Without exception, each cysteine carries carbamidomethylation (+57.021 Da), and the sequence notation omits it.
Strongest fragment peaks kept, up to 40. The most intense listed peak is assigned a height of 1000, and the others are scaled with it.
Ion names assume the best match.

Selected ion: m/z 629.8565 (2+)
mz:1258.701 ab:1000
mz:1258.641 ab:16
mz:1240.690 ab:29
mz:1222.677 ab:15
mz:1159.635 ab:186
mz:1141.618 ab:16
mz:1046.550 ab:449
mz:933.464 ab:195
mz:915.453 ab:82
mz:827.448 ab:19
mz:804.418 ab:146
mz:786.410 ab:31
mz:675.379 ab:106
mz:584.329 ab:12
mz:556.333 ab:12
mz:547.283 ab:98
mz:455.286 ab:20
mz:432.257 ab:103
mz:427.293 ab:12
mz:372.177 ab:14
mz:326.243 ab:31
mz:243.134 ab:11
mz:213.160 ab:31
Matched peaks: y4 at 432.257, y5 +D at 547.283, y6 +K at 675.379, y7 +E at 804.418, y8 +E at 933.464, y9 +L at 1046.550, y10 +L at 1159.635, b2 +VL at 213.160, b3 +L at 326.243, b4 +E at 455.286, b5 +E at 584.329, b7 +KD at 827.448, y7-H2O at 786.410, y8-H2O at 915.453, y10-H2O at 1141.618, a4 at 427.293, a5 at 556.333, p at 1258.701, internal LE at 243.134, internal LEE at 372.177
Proposed sequence: VLLEEKDGLSR (99%)
PTMs: none; Elemental formula: C54H95N15O19; Mass error: +4.4 ppm; Intensity explained: 98%; Backbone bonds with an ion: 7 of 10; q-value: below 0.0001; Order not shown by the fragments: G8-R11

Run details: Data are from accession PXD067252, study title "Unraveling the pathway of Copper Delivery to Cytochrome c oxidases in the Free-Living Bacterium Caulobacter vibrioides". Organism: Caulobacter vibrioides NA1000. Sample conditions: strain: NA1000; material: whole cells. Protein cleavage by trypsin. Acquisition instrument: timsTOF Pro.